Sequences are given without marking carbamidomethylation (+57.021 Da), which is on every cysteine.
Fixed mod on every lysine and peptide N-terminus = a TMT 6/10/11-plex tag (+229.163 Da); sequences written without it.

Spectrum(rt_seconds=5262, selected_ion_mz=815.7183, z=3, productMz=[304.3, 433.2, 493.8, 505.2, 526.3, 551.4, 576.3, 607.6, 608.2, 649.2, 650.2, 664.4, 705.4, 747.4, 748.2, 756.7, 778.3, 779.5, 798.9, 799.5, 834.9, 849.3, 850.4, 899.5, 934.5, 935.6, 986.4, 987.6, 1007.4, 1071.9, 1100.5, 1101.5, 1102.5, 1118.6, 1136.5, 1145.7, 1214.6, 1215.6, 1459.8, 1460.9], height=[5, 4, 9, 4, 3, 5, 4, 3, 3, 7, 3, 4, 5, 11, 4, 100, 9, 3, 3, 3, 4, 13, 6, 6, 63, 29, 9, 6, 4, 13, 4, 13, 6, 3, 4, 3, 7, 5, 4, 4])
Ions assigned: y2 = 304.3 | y3 = 433.2 | y8++ = 493.8 | y9++ = 551.4 | b4 = 576.3 | y5 = 649.2 | y5 isotope = 650.2 | b5 = 705.4 | y13-H2O++ = 747.4 | y13++ = 756.7 | y6 = 778.3 | b13++ = 798.9 | b14++ = 834.9 | y7 = 849.3 | y7 isotope = 850.4 | b7 = 934.5 | y8 = 986.4 | y8 isotope = 987.6 | b18++ = 1071.9 | b9-H2O = 1100.5 | y9 = 1101.5 | y9 isotope = 1102.5 | b9 = 1118.6 | b12 = 1459.8 | b12 isotope = 1460.9
Proposed sequence: GFAAENDPSILDHAESEEER
Est. probability: 99%
Runners-up: -
Modified residues: only the fixed ones; Molecular formula: C100[13C]4H158N27[15N]O40; Monoisotopic mass: 2444.1295 Da; Explained intensity: 79%; Bond coverage: 11 of 19; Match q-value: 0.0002; Measured neutral mass: 2444.133 Da

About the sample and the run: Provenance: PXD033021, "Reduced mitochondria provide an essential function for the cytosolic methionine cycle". The sample originates from Paratrimastix pyriformis. Conditions of this sample: material: cells; tmt channels: differential centrifugation subcellular fractions (LOPIT). Peptides were produced with trypsin as the protease. Instrument = Orbitrap Fusion; fragmentation = CID. MS2 resolution: low (0.5 m/z tolerance).